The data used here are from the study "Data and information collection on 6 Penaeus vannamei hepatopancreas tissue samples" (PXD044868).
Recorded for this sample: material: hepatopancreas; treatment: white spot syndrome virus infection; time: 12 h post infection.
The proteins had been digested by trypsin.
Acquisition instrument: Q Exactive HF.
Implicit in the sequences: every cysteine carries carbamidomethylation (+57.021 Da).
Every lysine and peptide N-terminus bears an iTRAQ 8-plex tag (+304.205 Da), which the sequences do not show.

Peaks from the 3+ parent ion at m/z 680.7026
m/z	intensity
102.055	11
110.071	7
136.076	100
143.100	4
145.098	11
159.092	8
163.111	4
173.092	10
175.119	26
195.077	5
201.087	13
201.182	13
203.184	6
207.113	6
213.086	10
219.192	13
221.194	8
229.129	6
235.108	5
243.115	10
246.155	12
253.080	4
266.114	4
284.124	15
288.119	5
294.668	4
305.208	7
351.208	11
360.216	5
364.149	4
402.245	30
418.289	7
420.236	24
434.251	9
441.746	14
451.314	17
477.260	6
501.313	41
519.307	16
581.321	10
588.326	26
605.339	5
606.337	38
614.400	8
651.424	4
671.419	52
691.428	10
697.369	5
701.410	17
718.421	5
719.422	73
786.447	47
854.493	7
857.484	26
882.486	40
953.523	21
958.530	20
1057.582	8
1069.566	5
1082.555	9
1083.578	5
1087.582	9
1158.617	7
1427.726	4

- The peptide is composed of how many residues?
  It has 17 residues.

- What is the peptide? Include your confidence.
  #1 DVSLYAETADGIVGVAR (very strong)

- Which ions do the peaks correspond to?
  - imm(E), 102.055
- imm(Y), 136.076
- internal-TA-CO, 145.098
- internal-TA, 173.092
- y1, 175.119
- internal-AE, 201.087
- internal-YA-CO, 207.113
- y2-NH3, 229.129
- internal-YA, 235.108
- y2, 246.155
- internal-TAD, 288.119
- internal-YAE, 364.149
- y4, 402.245
- b1, 420.236
- y5, 501.313
- b2, 519.307
- b3-H2O, 588.326
- b3, 606.337
- y6, 614.400
- y7, 671.419
- a4, 691.428
- b4-H2O, 701.410
- b4, 719.422
- y8, 786.447
- a5, 854.493
- y9, 857.484
- b5, 882.486
- b6, 953.523
- y10, 958.530
- y11-H2O, 1069.566
- b7, 1082.555
- y11, 1087.582
- y12, 1158.617

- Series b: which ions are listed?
  b1, b2, b3, b4, b5, b6 and b7.

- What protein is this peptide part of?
  Translocon-associated protein subunit delta (C7M84_000227, A0A3R7PYH8), residues 57 to 73.

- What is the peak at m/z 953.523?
  Ion b6 is the peak at m/z 953.523: the first 6 residues (DVSLYA), charge 1+.

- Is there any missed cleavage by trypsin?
  Zero missed sites.